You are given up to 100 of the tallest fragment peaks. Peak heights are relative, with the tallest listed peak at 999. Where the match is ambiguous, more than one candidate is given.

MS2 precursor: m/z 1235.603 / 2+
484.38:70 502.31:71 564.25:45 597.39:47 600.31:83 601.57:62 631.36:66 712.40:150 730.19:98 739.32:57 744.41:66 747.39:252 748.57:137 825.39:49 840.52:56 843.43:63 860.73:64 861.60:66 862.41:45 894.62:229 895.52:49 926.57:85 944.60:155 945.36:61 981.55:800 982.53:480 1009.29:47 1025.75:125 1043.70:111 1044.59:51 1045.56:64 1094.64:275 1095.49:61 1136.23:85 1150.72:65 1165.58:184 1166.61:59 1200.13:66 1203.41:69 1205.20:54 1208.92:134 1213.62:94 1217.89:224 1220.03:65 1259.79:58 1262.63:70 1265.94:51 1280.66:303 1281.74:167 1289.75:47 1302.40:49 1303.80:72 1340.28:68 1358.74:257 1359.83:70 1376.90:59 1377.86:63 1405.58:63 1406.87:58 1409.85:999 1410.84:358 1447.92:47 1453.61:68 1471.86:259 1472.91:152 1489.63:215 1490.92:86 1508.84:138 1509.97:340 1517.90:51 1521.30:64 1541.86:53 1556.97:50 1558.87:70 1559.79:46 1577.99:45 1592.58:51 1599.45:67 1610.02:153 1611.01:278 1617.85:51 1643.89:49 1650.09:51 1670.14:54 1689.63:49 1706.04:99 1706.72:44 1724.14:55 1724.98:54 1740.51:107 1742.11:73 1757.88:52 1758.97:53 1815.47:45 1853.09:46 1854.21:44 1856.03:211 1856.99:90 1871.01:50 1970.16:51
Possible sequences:
1. SISDVLDMTVEDALSFFENIPK 99%
Modifications: none
Share of listed intensity explained: 64%
Cleavages seen: 13 of 21
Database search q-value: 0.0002
Species: Bacillus subtilis
Precursor neutral mass: 2469.191 Da
Fragment matches: 484.38 (b5-H2O), 502.31 (b5), 597.39 (b6-H2O), 600.31 (y5), 712.40 (b7-H2O), 730.19 (b7), 747.39 (y6), 748.57 (y6 M+1), 843.43 (b8-H2O), 861.60 (b8), 862.41 (b8 M+1), 894.62 (y7), 895.52 (y7 M+1), 944.60 (b9-H2O), 981.55 (y8), 982.53 (y8 M+1), 1025.75 (y18-H2O++), 1043.70 (b10-H2O), 1044.59 (b10-H2O M+1), 1094.64 (y9), 1095.49 (y9 M+1), 1165.58 (y10), 1166.61 (y10 M+1), 1262.63 (y11-H2O), 1280.66 (y11), 1281.74 (y11 M+1), 1358.74 (b13-H2O), 1359.83 (b13-H2O M+1), 1409.85 (y12), 1410.84 (y12 M+1), 1471.86 (b14-H2O), 1472.91 (b14-H2O M+1), 1489.63 (b14), 1490.92 (y13-H2O), 1508.84 (y13), 1558.87 (b15-H2O), 1559.79 (b15-H2O M+1), 1610.02 (y14), 1706.04 (b16-H2O), 1856.03 (y16), 1856.99 (y16 M+1), 1871.01 (b17)

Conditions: The material is from Bacillus subtilis subsp. subtilis str. 168. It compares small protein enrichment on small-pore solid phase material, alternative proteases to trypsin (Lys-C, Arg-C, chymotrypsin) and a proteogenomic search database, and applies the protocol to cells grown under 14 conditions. Recorded for this sample: strain: 168 trp+; material: cells; extract: trypsin digest; method: LTQ Orbitrap Elite, CID. The digest was prepared with trypsin. Fragmentation was done with CID. Low-resolution MS/MS; allow 0.5 m/z on fragment masses.